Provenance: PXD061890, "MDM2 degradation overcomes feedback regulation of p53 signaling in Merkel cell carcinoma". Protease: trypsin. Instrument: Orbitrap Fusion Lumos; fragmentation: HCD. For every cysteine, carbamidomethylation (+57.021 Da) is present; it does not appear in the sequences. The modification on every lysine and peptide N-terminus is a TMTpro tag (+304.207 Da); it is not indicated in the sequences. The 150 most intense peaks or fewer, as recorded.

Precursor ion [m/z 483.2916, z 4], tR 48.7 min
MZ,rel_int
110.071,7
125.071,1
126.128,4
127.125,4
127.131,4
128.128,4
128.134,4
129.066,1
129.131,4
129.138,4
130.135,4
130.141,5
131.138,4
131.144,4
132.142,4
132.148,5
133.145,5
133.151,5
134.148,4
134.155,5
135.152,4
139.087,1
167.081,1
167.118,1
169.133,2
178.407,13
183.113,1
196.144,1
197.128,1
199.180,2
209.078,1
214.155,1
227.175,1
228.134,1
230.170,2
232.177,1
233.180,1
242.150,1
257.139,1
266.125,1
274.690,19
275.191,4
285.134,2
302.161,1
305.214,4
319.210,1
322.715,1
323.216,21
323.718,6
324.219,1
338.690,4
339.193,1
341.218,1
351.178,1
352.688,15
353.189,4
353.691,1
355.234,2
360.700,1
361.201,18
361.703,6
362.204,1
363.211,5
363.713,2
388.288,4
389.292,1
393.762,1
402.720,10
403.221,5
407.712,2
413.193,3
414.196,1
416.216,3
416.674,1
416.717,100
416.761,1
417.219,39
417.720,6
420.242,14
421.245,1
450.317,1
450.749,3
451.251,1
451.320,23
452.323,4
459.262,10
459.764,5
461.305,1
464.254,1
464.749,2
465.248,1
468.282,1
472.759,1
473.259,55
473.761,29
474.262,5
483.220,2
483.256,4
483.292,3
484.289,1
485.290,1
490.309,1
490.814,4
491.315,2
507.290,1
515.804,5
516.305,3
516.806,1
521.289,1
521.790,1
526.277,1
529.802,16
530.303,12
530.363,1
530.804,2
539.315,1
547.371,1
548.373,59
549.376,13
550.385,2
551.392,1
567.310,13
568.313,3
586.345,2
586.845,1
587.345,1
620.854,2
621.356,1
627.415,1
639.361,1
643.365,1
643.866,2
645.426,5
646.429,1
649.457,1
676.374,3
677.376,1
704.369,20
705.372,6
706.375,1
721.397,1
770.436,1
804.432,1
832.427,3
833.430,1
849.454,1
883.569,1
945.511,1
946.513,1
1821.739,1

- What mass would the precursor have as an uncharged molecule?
  First m/z − 1.00728, then × 4: 1929.137 Da.

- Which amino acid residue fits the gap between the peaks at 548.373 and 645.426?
  The two peaks differ by 97.053; this matches proline (P), residue mass 97.053.

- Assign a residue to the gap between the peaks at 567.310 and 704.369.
  The two peaks differ by 137.059; this matches histidine (H), residue mass 137.059.

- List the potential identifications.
  - DFHQLLLNPPK: 0.99

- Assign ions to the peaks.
  Imm-H = 110.071 | reporter = 126.128 | reporter = 127.125 | reporter = 127.131 | reporter = 128.128 | reporter = 128.134 | reporter = 129.131 | reporter = 129.138 | reporter = 130.135 | reporter = 130.141 | reporter = 131.138 | reporter = 131.144 | reporter = 132.142 | reporter = 132.148 | reporter = 133.145 | reporter = 133.151 | reporter = 134.148 | reporter = 134.155 | reporter = 135.152 | internal LL-CO = 199.180 | internal QL-CO = 214.155 | internal LL = 227.175 | internal LN = 228.134 | internal QL = 242.150 | internal FH-CO = 257.139 | internal HQ = 266.125 | y2++ = 274.690 | y2++ isotope = 275.191 | internal FH = 285.134 | intact tag = 305.214 | y3++ = 323.216 | y3++ isotope = 323.718 | y3++ 2nd isotope = 324.219 | internal LLN = 341.218 | b3++ = 352.688 | b3++ isotope = 353.189 | b3++ 2nd isotope = 353.691 | internal QLL = 355.234 | b4-H2O++ = 407.712 | internal FHQ = 413.193 | internal FHQ isotope = 414.196 | b4++ = 416.717 | b4++ isotope = 417.219 | b4++ 2nd isotope = 417.720 | b1+ = 420.242 | b1+ isotope = 421.245 | y1+ = 451.320 | y1+ isotope = 452.323 | b5-H2O++ = 464.254 | b5-NH3++ = 464.749 | b5-NH3++ isotope = 465.248 | b5++ = 473.259 | b5++ isotope = 473.761 | b5++ 2nd isotope = 474.262 | precursor++++ = 483.292 | b6-NH3++ = 521.289 | b6-NH3++ isotope = 521.790 | internal FHQL = 526.277 | b6++ = 529.802 | b6++ isotope = 530.303 | y2-H2O+ = 530.363 | b6++ 2nd isotope = 530.804 | a2+ = 539.315 | y2+ = 548.373 | y2+ isotope = 549.376 | b2+ = 567.310 | b2+ isotope = 568.313 | b7++ = 586.345 | b7++ isotope = 586.845 | b7++ 2nd isotope = 587.345 | y3-H2O+ = 627.415 | b8++ = 643.365 | b8++ isotope = 643.866 | y3+ = 645.426 | y3+ isotope = 646.429 | a3+ = 676.374 | a3+ isotope = 677.376 | b3+ = 704.369 | b3+ isotope = 705.372 | b3+ 2nd isotope = 706.375 | a4+ = 804.432 | b4+ = 832.427 | b4+ isotope = 833.430 | b5+ = 945.511 | b5+ isotope = 946.513

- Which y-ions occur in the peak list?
  y1, y2 and y3.